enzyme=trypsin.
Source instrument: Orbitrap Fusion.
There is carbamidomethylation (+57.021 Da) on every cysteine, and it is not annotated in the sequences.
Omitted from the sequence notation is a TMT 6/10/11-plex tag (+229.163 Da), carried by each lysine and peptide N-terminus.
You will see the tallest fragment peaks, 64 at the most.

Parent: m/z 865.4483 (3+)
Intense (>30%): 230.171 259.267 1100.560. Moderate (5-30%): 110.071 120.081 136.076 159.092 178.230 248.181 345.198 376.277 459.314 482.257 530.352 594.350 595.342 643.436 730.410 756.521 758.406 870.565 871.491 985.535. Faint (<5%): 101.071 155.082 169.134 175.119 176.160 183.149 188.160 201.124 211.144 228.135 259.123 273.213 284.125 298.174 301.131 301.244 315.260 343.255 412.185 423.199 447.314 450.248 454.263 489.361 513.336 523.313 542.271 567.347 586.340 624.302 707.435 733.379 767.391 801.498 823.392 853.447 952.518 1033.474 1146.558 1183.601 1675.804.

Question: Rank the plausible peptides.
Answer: DHLYLNDM(+15.99)LNWNLLAM(+15.99)K
Probability correct: 90%

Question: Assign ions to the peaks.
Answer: y1 376.277, y2 523.313, y3 594.350, y4 707.435, b1 345.198, b2 482.257, b3 595.342, b3^2 298.174, b4 758.406, b5 871.491, b6 985.535, b7 1100.560, b8^2 624.302, y2-64 459.314, y3-64 530.352, y4-64 643.436, y5-64 756.521, y6-64 870.565, b7-17^2 542.271, b8-64 1183.601, a2 454.263, a3 567.347, a4 730.410, immonium H 110.071, immonium Y 136.076, immonium W 159.092, intact tag 230.171
Looks chimeric with: AGDLM(+15.99)IITDHINFM(+15.99)GTNPLIGPNEADFGAR/4 at m/z 866.19, with y1 175.119, y4 450.248, b4 586.340, b5 733.379, y10 1033.474, y11 1146.558